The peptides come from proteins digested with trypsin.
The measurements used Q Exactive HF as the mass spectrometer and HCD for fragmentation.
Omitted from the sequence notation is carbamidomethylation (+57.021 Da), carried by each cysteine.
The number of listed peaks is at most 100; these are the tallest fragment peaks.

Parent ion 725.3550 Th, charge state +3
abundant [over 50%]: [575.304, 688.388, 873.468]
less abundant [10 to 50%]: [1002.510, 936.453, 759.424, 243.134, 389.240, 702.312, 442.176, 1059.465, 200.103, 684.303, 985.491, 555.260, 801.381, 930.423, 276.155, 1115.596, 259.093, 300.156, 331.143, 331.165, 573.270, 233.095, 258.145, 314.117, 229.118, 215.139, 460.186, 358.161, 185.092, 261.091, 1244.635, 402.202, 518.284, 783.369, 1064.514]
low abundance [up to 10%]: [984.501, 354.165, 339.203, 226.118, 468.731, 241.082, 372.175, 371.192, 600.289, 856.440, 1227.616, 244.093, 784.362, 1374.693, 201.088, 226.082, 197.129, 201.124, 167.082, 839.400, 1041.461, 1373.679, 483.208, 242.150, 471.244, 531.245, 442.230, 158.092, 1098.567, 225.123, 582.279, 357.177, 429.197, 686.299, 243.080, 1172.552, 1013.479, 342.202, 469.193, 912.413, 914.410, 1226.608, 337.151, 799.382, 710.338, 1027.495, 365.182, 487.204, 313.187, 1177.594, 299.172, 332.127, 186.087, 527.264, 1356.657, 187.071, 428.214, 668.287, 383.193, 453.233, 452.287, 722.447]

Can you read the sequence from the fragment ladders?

Converting the precursor at m/z 725.3550 (3+) to neutral mass gives 2173.043 Da.

y series, read from the C-terminus, beginning at water plus a proton (19.018):
y2 276.155: +257.137 = a gap (could be E + K, or R + T, in either order)
y3 389.240: +113.085 = L/I
y4 518.284: +129.044 = E
y5 575.304: +57.020 = G
y6 688.388: +113.084 = L/I
y7 759.424: +71.036 = A
y8 873.468: +114.044 = N
y9 1002.510: +129.042 = E
y10 1115.596: +113.086 = L/I
y11 1244.635: +129.039 = E
y12 1373.679: +129.044 = E
The gap from the last y ion to the whole peptide (MH+) is 800.37, which corresponds to a stretch of undetermined residues

b series (read from the N-terminus; start 1.007, a proton):
b2 261.091: +260.084 = a gap (could be E + M, in either order)
b3 332.127: +71.036 = A
b4 460.186: +128.059 = Q
b5 573.270: +113.084 = L/I
b6 702.312: +129.042 = E
b7 801.381: +99.069 = V
b8 930.423: +129.042 = E
b9 1059.465: +129.042 = E
b10 1172.552: +113.087 = L/I

These singly charged ions give only part of the sequence: (260.084 Da)AQLEVEELENALGEL(257.137 Da). Mass does not tell L from I, so L stands for either.

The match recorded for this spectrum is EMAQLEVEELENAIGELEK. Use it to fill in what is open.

260.084 = EM (calculated 260.083)
257.137 = EK (calculated 257.138)
The whole peptide comes to 2173.046 Da, against 2173.043 measured.

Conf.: 99%
Assignments: y2 = 276.155; y3 = 389.240; y4 = 518.284; y5 = 575.304; y6 = 688.388; y7 = 759.424; y8 = 873.468; y9 = 1002.510; y10 = 1115.596; y11 = 1244.635; y12 = 1373.679; b2 = 261.091; b3 = 332.127; b4 = 460.186; b5 = 573.270; b6 = 702.312; b7 = 801.381; b8 = 930.423; b9 = 1059.465; b10 = 1172.552; y2-18 = 258.145; y8-17 = 856.440; y9-18 = 984.501; y9-17 = 985.491; y10-17 = 1098.567; y11-17 = 1227.616; y12-17 = 1356.657; b2-18 = 243.080; b3-18 = 314.117; b4-18 = 442.176; b5-18 = 555.260; b6-18 = 684.303; b7-18 = 783.369; b7-17 = 784.362; b8-18 = 912.413; b9-18 = 1041.461; a2 = 233.095; int(NA-28) = 158.092; int(NA) = 186.087; int(GE) = 187.071; int(AQ) = 200.103; int(EV-28) = 201.124; int(LE-28) = 215.139; int(LE-18) = 225.123; int(EN-18) = 226.082; int(EV) = 229.118; int(EE-18) = 241.082; int(QL) = 242.150; int(LE) = 243.134; int(EN) = 244.093; int(EE) = 259.093; int(NAI) = 299.172; int(IGE) = 300.156; int(AQL) = 313.187; int(MAQ) = 331.143; int(LEV) = 342.202; int(EEL-18) = 354.165; int(LEN) = 357.177; int(EVE) = 358.161; int(QLE) = 371.192; int(EEL) = 372.175; int(LENA) = 428.214; int(GELE) = 429.197; int(AQLE) = 442.230; int(LEVE) = 471.244; int(EVEE) = 487.204; y12 isotope = 1374.693